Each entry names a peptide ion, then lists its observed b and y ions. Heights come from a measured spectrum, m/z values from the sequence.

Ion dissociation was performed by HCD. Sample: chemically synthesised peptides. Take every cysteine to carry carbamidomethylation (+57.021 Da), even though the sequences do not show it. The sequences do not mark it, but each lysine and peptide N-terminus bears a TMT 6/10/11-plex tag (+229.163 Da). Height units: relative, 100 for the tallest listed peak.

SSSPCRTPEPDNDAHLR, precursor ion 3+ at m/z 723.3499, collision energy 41
496.299,100% y4
836.875,83% b13 2+
175.119,77% y1
491.266,68% b3
937.449,60% y8
725.369,44% y6
616.301,34% b9 2+
1163.544,34% y10
452.729,22% b6 2+
722.340,21% b11 2+
872.394,17% b14 2+
404.234,16% b2
288.203,15% y2
748.350,14% b5
317.202,11% b1
469.228,9% y8 2+
503.253,8% b7 2+
779.362,8% b12 2+
840.396,8% y7
611.326,6% y5
213.135,5% y3 2+
425.262,5% y3

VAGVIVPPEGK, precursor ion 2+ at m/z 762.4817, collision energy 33
756.445,100% y5
768.518,43% b6
669.450,42% b5
556.366,33% b4
329.239,23% b1
457.297,16% b3
433.297,14% y2
400.276,12% b2
659.393,11% y4
855.514,11% y6
376.276,7% y1
378.726,4% y5 2+
968.598,4% y7
562.340,3% y3
1195.725,3% y10
1124.688,2% y9

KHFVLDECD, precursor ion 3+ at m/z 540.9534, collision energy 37
599.871,100% b6 2+
436.281,65% b3 2+
485.816,49% b4 2+
362.747,32% b2 2+
542.358,18% b5 2+
664.392,18% b7 2+
294.075,16% y2
134.045,12% y1
587.428,4% b1
294.218,3% b1 2+
724.487,2% b2

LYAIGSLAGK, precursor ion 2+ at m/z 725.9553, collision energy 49
343.254,100% b1
506.318,80% b2
577.355,51% b3
433.297,23% y2
504.334,18% y3
376.276,13% y1
747.460,13% b5
690.439,10% b4
761.472,9% y6
834.492,8% b6
617.418,5% y4
704.450,4% y5
874.556,2% y7
945.593,2% y8
947.576,1% b7

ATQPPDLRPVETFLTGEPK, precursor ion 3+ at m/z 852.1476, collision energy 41
473.328,100% y2
530.314,74% b3
858.498,58% y13 2+
839.446,42% b6
376.276,39% y1
402.255,32% b2
301.207,31% b1
760.440,19% y5
659.393,17% y4
873.524,7% y6
1013.065,7% y16 2+
1446.804,7% y11
841.459,5% b13 2+
952.530,5% b7
1020.593,5% y7
1121.640,5% y8
554.819,4% b8 2+
602.371,4% y3
627.366,4% b4
717.401,4% b11 2+
1041.557,4% b17 2+
1127.618,4% y18 2+
898.001,3% b14 2+
977.036,3% b16 2+
1250.683,3% y9
724.419,2% b5
767.925,2% b12 2+
801.956,2% y12 2+
723.906,1% y11 2+

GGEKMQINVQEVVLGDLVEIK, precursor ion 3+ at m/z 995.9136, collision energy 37
658.873,100% b8 2+
836.958,91% b11 2+
376.276,65% y1
772.437,57% b10 2+
708.408,45% b9 2+
545.310,43% b6 2+
489.360,33% y2
618.402,32% y3
886.492,31% b12 2+
1002.603,30% y7
601.852,25% b7 2+
830.555,21% y5
1115.687,21% y8
717.471,19% y4
1089.613,15% b6
1316.740,14% b8
1214.756,12% y9
936.027,11% b13 2+
945.582,9% y6
481.281,8% b5 2+
961.554,8% b5
1202.697,7% b7
473.256,6% b3
1415.808,6% b9
415.760,4% b4 2+
1078.614,4% y17 2+
1313.824,4% y10
287.192,3% b1
992.569,3% b14 2+
1442.867,3% y11
1672.909,3% b11
1543.867,2% b10
344.213,1% b2

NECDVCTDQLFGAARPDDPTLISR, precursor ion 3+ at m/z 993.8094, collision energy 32
686.420,100% y6
1147.504,80% b18 2+
878.971,23% y16 2+
1089.991,22% b17 2+
748.313,18% b4
801.446,16% y7
1223.487,14% b8
847.382,9% b5
1116.557,9% y20 2+
175.119,8% y1
473.256,7% b2
1013.526,7% y9
983.951,6% b15 2+
344.213,5% b1
1007.412,4% b6
1246.555,3% b20 2+
1254.086,3% y22 2+
1303.097,3% b21 2+
1403.155,3% b23 2+
262.151,2% y2
633.286,2% b3
684.865,2% y13 2+
1067.023,2% y19 2+
1108.460,2% b7
1464.630,2% b10
375.235,1% y3
758.399,1% y14 2+
814.941,1% y15 2+
936.484,1% y17 2+
987.008,1% y18 2+
1174.071,1% y21 2+
1318.608,1% y23 2+
1359.639,1% b22 2+

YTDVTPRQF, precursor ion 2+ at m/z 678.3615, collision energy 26
609.308,100% b3
747.415,98% y6
809.424,54% b5
531.793,34% b7 2+
963.489,20% y8
595.822,19% b8 2+
547.299,14% y4
393.234,11% b1
708.377,10% b4
648.346,9% y5
494.281,8% b2
862.442,8% y7
294.145,4% y2

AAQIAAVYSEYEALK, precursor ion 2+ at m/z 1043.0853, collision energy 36
500.303,100% b3
376.276,66% y1
755.461,59% b6
684.424,51% b5
613.387,46% b4
372.244,41% b2
301.207,38% b1
854.530,37% b7
560.397,35% y3
489.360,30% y2
852.503,16% y5
1231.641,15% y8
689.440,13% y4
1017.593,11% b8
1068.578,11% y7
981.545,6% y6
1401.746,6% y10
1472.783,6% y11
1330.709,5% y9
1104.625,4% b9
1233.668,4% b10
1525.774,3% b12
1396.731,2% b11
1585.867,1% y12